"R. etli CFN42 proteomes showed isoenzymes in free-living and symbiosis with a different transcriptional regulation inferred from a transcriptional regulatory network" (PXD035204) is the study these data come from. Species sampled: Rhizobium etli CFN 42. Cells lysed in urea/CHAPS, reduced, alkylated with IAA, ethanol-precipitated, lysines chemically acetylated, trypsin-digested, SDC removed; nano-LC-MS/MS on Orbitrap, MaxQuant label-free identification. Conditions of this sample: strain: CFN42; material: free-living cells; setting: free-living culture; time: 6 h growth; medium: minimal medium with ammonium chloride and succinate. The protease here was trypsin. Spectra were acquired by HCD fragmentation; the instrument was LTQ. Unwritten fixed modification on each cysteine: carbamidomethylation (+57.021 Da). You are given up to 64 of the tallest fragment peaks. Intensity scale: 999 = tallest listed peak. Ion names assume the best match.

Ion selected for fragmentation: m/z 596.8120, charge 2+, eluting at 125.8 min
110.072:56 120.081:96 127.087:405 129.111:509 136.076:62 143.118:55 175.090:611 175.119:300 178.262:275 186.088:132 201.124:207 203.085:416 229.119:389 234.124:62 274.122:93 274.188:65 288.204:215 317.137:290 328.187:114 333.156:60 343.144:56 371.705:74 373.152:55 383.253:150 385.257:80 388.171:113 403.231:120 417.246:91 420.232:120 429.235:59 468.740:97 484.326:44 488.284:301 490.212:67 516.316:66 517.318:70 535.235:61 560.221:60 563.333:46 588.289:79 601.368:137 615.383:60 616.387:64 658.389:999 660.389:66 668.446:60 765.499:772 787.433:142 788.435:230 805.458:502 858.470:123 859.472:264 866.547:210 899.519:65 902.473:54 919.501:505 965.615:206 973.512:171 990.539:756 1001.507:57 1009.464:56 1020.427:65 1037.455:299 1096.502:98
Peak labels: F immonium = 120.081, a2+ = 175.090, y1+ = 175.119, internal-AN = 186.088, b2+ = 203.085, b3+ = 274.122, y2+ = 288.204, internal-ANF = 333.156, y7++ = 403.231, y3+ = 417.246, y4+ = 488.284, b5+ = 535.235, y5+ = 601.368, y6+ = 658.389, y7-NH3+ = 788.435, y7+ = 805.458, y8-NH3+ = 902.473, y8+ = 919.501, y9-NH3+ = 973.512, y9+ = 990.539
Ranking: {"AMANFGLAELR": "confident, 99%"}
Formula: C52H85N15O15S; Precursor mass error: +2.0 ppm; Cleavages seen: 9 of 10; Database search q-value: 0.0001; From protein: tRNA (cytidine/uridine-2'-O-)-methyltransferase TrmJ (trmJ, Q2K7U1); Taxon: Rhizobium etli; Precursor neutral mass: 1191.609 Da